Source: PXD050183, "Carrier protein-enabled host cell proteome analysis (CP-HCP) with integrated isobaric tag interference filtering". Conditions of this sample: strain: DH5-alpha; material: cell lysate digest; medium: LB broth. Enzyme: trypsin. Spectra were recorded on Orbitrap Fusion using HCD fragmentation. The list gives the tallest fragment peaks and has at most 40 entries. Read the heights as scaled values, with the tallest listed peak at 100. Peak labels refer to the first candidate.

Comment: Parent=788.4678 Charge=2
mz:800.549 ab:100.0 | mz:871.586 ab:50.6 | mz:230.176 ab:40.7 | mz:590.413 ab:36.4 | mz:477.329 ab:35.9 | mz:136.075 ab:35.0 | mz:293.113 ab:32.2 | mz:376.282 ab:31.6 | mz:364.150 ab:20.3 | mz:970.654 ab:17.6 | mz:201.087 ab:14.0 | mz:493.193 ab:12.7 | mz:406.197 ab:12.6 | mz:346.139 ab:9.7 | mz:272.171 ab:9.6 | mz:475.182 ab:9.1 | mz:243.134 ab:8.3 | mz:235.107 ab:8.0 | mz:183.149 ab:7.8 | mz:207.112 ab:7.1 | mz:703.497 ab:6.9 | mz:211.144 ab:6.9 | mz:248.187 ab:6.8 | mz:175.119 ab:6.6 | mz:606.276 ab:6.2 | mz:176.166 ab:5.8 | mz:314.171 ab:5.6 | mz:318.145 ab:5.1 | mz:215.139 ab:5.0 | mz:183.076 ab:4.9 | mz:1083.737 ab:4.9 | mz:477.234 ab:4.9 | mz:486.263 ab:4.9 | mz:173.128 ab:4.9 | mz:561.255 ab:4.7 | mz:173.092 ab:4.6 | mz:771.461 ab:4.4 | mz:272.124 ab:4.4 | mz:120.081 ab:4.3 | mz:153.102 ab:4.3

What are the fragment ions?
y1 +K[+229.1629] at 376.28, y2 +T at 477.33, y3 +L at 590.41, y4 +I at 703.50, y5 +P at 800.55, y6 +A at 871.59, y7 +V at 970.65, y8 +L at 1083.74, b2 +EA at 201.09, b3 +Y at 364.15, b4 +E at 493.19, b5 +L at 606.28, b2-H2O at 183.08, b3-H2O at 346.14, b4-H2O at 475.18, a2 at 173.09, int. PI-CO at 183.15, int. AY-CO at 207.11, int. PI at 211.14, int. LT at 215.14, int. AY at 235.11, int. EL at 243.13, int. YE at 293.11, int. YEL at 406.20, int. AYEL at 477.23, Imm-Y at 136.08

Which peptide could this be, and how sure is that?
EAYELVAPILTK[+229.1629]
ID confidence: confident

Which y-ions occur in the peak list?
y1, y2, y3, y4, y5, y6, y7 and y8.

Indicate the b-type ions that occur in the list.
b2, b3, b4 and b5.

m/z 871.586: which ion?
The ion observed at m/z 871.586 is y6. It represents the last 6 residues (APILTK), charge 1+.

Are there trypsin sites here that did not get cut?
No missed cleavages.